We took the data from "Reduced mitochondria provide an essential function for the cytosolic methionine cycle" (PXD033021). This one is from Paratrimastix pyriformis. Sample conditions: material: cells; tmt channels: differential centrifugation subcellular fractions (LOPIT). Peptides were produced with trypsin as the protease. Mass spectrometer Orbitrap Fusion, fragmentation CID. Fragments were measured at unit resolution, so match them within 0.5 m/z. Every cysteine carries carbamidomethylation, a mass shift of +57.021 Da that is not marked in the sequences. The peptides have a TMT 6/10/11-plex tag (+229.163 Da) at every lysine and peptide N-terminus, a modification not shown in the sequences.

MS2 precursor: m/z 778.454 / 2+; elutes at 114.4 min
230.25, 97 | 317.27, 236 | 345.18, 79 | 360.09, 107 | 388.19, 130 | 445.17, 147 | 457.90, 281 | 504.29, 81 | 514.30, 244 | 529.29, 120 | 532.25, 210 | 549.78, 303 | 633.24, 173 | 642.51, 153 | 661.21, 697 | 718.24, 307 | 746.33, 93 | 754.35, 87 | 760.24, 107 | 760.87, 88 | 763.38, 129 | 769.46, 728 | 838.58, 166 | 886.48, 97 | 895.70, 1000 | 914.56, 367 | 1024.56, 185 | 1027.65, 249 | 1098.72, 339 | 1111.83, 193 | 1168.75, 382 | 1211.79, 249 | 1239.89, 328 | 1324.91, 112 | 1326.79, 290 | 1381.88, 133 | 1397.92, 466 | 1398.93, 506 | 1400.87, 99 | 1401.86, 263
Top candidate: SAGSEGPVLAILGR
P(correct): 99%
Calculated monoisotopic mass: 1554.8932 Da
Taxon: Paratrimastix pyriformis
Precursor neutral mass: 1554.893 Da
Fragment annotation:
317.27 → b1
345.18 → y3
388.19 → b2
445.17 → b3
504.29 → a4
514.30 → b4-H2O
529.29 → y5
532.25 → b4
633.24 → a5
642.51 → y6
661.21 → b5
718.24 → b6
769.46 → prec-H2O 2+
838.58 → y8
886.48 → a8
895.70 → y9
914.56 → b8
1024.56 → y10
1027.65 → b9
1098.72 → b10
1111.83 → y11
1168.75 → y12
1211.79 → b11
1239.89 → y13
1324.91 → b12
1381.88 → b13